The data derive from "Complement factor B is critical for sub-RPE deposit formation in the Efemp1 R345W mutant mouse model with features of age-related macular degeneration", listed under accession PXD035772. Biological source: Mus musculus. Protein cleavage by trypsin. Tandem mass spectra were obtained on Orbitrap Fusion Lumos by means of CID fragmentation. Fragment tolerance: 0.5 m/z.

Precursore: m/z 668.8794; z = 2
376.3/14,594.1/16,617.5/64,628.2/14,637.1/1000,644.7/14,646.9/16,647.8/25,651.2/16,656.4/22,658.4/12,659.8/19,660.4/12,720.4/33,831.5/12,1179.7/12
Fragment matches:
617.5,y3
720.4,b4
376.3,y1
Top hit: [TMT6plex]-M[Oxidation]EVDQLK[TMT6plex]
Confidence: 0.90
Alternatives: none in contention
Molecular formula: C52[13C]8H103N11[15N]2O18S
Protein's organism: Mus musculus
Residues the ladder does not order: M1-D4, Q5-L6